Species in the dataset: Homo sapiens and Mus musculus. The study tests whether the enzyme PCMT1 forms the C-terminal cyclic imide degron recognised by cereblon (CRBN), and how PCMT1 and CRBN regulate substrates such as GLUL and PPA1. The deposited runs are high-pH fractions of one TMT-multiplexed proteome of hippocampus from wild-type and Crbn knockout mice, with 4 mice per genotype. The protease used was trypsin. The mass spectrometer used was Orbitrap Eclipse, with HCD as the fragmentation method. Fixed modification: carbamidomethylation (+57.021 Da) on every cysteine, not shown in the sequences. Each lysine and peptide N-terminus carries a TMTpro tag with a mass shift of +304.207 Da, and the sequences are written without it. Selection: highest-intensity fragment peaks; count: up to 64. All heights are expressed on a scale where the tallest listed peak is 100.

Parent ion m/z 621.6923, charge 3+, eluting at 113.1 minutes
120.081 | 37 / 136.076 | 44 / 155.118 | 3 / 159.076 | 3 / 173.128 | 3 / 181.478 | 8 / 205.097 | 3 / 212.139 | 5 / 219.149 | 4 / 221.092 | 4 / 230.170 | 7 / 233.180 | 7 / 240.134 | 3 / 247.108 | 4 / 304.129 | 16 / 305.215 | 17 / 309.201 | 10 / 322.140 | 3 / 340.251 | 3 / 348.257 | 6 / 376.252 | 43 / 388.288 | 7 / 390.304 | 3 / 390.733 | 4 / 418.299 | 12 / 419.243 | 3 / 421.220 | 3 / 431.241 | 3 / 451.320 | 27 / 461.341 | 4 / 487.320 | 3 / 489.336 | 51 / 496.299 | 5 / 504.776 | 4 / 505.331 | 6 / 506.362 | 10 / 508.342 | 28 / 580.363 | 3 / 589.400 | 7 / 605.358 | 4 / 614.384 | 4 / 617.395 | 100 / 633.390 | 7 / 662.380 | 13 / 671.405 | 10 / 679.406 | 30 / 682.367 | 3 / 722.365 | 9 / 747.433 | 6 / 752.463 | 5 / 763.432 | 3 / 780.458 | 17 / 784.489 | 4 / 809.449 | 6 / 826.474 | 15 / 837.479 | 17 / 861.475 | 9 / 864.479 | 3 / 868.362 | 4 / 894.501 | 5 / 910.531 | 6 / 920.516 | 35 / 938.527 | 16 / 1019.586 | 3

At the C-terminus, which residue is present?
Lysine (K)

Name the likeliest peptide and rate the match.
ALQYGTVFGNGK [0.99]

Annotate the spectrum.
imm F (120.081), imm Y (136.076), int GT (159.076), int FG (205.097), int YG (221.092), int YGT-H2O (304.129), whole tag (305.215), int YGT (322.140), a(1) (348.257), b(1) (376.252), y(1) (451.320), a(2) (461.341), b(2) (489.336), y(2) (508.342), a(3) (589.400), y(3)-NH3 (605.358), b(3) (617.395), y(4)-NH3 (662.380), y(4) (679.406), a(4) (752.463), b(4)-NH3 (763.432), b(4) (780.458), y(5)-NH3 (809.449), y(5) (826.474), b(5) (837.479), a(6) (910.531), b(6)-H2O (920.516), b(6) (938.527), b(7)-H2O (1019.586)

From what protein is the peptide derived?
Phospholipid-transporting ATPase IA (Atp8a1, P70704, Mus musculus), residues 962 to 973.